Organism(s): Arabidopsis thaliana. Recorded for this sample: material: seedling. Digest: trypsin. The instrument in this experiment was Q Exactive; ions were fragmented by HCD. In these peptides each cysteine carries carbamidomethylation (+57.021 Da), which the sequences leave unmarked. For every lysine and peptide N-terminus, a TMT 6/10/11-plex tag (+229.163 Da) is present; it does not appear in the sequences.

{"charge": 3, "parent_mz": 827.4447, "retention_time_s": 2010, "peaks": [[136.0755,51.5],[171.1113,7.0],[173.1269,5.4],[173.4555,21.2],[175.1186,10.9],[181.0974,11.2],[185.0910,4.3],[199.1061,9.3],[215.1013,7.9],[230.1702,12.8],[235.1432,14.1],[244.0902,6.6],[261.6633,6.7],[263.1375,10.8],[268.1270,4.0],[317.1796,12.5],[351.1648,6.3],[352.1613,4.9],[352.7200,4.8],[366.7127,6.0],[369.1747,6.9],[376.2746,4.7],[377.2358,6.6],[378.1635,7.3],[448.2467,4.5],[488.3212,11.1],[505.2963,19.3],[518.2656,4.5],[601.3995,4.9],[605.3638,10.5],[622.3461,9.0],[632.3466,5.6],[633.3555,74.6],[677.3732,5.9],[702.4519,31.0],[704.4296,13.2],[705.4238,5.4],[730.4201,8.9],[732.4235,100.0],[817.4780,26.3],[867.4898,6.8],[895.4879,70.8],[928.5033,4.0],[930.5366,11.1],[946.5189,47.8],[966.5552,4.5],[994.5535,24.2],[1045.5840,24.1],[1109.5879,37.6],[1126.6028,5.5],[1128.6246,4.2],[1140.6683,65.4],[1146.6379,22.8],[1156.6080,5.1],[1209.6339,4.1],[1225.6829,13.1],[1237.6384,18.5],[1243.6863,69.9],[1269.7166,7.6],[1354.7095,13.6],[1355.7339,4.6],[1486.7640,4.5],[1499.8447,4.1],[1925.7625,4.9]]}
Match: FQQVYVDQPTVEDTISILR, very high
Elemental formula: C109[13C]4H179N26[15N]O35
Theoretical neutral mass: 2479.3161 Da
Error: -1.6 ppm
Matched intensity: 78%
Marked peaks:
- Imm-Y, 136.08
- internal PT-28, 171.11
- y1, 175.12
- internal PT-18, 181.10
- internal PT, 199.11
- internal VD, 215.10
- tag ion, 230.17
- internal VY-28, 235.14
- internal DQ, 244.09
- internal VY, 263.14
- b1, 377.24
- internal YVD, 378.16
- y4, 488.32
- b2, 505.30
- y5, 601.40
- a3, 605.36
- y11^2, 622.35
- b3, 633.36
- y12-18^2, 677.37
- y6, 702.45
- a4, 704.43
- b4, 732.42
- y7, 817.48
- a5, 867.49
- b5, 895.49
- y8-18, 928.50
- y8, 946.52
- a6, 966.56
- b6, 994.55
- y9, 1045.58
- b7, 1109.59
- y10-18, 1128.62
- y10, 1146.64
- y11-18, 1225.68
- b8, 1237.64
- y11, 1243.69
- y12-17, 1354.71
- y13, 1486.76